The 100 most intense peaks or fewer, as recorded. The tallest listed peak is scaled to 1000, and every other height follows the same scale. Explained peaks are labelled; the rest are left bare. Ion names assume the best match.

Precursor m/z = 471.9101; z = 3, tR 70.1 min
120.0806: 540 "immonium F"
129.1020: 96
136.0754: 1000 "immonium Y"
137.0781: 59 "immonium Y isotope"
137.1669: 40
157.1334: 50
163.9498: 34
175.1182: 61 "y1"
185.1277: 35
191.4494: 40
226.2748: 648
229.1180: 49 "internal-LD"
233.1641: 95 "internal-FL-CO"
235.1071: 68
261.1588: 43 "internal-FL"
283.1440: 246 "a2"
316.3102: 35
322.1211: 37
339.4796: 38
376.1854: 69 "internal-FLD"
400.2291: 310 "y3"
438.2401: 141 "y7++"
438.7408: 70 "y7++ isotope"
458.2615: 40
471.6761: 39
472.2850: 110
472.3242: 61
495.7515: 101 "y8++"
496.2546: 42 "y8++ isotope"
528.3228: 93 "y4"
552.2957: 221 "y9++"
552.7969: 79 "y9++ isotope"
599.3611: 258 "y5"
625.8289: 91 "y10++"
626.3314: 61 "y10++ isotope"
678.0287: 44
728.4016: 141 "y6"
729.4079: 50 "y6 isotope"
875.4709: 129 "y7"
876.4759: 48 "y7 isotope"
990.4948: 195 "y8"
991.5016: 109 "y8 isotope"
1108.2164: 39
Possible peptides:
1) YFLDFEAKPQR (confidence 99%)
Modifications: none; Molecular formula: C67H96N16O18; Precursor mass error: -0.3 ppm; Share of listed intensity explained: 75%; Backbone bonds with an ion: 9 of 10; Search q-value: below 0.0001; Protein match: Asparagine synthetase [glutamine-hydrolyzing] (CHLRE_01g004300v5, A8JG07); Organism: Chlamydomonas reinhardtii; Observed mass: 1412.708 Da

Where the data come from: The study covers Synechocystis sp. PCC 6803 and Chlamydomonas reinhardtii. Digitonin lysis, anti-VIPP1 (Protein A Dynabeads) or anti-FLAG M2 immunoprecipitation, SDS-PAGE, in-gel reduction, alkylation and trypsin digestion; nano-LC C18 with Orbitrap Exploris 480 FAIMS DDA or Orbitrap Astral DIA. Peptides were generated by digestion with trypsin. Spectra were acquired by HCD fragmentation.